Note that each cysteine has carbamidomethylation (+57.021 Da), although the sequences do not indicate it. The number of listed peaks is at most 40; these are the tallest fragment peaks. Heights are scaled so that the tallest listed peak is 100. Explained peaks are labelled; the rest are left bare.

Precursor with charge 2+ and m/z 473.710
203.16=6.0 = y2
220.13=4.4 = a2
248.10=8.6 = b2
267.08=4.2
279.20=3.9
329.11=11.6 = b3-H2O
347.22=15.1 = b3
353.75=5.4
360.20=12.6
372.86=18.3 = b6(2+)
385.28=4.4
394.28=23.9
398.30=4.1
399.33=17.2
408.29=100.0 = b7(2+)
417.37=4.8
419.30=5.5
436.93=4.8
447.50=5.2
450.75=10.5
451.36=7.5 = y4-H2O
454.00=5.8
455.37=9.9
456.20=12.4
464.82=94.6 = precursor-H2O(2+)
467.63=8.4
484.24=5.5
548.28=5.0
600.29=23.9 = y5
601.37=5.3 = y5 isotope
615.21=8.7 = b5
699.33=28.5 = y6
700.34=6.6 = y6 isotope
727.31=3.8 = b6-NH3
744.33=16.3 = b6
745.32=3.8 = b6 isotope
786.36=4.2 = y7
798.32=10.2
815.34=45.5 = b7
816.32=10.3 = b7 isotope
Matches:
  CSVMHEAL (confident)
PTMs: only the fixed ones; Calculated mass: 945.4048 Da; Matched intensity: 72%; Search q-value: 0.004; Neutral mass: 945.405 Da; Peptide ends: one end was not made by the enzyme

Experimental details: The specimen is from Homo sapiens. The sample: method: Orbitrap Fusion Lumos, chymotrypsin digest, CID. The protease here was chymotrypsin. Spectra were acquired by CID fragmentation. Expect fragment mass errors of up to 0.5 m/z.